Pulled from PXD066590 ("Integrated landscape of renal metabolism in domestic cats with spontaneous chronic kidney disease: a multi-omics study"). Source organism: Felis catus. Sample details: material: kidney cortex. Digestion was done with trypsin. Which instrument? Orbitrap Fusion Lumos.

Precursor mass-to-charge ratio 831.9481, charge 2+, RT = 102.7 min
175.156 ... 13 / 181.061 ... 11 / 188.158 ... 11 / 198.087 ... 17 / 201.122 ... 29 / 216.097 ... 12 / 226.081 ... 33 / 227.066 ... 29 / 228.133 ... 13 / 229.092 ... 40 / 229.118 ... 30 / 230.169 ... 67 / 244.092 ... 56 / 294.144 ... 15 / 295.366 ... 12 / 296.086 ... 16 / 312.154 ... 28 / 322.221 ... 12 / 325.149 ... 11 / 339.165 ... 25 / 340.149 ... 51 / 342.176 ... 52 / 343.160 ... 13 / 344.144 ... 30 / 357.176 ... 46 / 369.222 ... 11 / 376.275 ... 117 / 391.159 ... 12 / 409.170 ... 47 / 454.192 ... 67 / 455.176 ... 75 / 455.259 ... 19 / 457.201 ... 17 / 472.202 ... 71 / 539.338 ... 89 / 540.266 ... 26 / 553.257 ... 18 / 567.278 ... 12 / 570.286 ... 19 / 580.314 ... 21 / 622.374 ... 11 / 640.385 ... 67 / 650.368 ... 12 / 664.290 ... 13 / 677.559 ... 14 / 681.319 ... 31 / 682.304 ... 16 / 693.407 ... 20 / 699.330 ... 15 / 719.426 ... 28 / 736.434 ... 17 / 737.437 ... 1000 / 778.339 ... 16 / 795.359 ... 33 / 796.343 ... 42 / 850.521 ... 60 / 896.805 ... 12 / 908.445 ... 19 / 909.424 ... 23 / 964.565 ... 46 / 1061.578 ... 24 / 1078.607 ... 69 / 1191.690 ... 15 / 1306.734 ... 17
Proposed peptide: QDLDINNIPTYK[+229.1629], probability 0.99
PTMs: a TMT 6/10/11-plex tag on K12
Molecular formula: C71[13C]4H120N17[15N]O24
Mass error: -0.7 ppm
Cleavages seen: 10 of 11
Protein: Calbindin (CALB1, A0ABI7YP69)
Residues: 234-245
Organism: Felis catus
Interpreted peaks: 201.122 -> int. DL-CO, 216.097 -> a_2, 226.081 -> b_2-H2O, 227.066 -> b_2-NH3, 228.133 -> int. IN, 229.092 -> int. NN, 229.118 -> int. DL, 230.169 -> whole tag, 244.092 -> b_2, 339.165 -> b_3-H2O, 340.149 -> b_3-NH3, 342.176 -> int. INN, 343.160 -> int. DIN, 344.144 -> int. DLD, 357.176 -> b_3, 376.275 -> y_1, 454.192 -> b_4-H2O, 455.176 -> b_4-NH3, 455.259 -> int. INNI, 457.201 -> int. DINN, 472.202 -> b_4, 539.338 -> y_2, 567.278 -> b_5-H2O, 622.374 -> y_3-H2O, 640.385 -> y_3, 681.319 -> b_6-H2O, 682.304 -> b_6-NH3, 699.330 -> b_6, 719.426 -> y_4-H2O, 737.437 -> y_4, 795.359 -> b_7-H2O, 796.343 -> b_7-NH3, 850.521 -> y_5, 908.445 -> b_8-H2O, 909.424 -> b_8-NH3, 964.565 -> y_6, 1061.578 -> y_7-NH3, 1078.607 -> y_7, 1191.690 -> y_8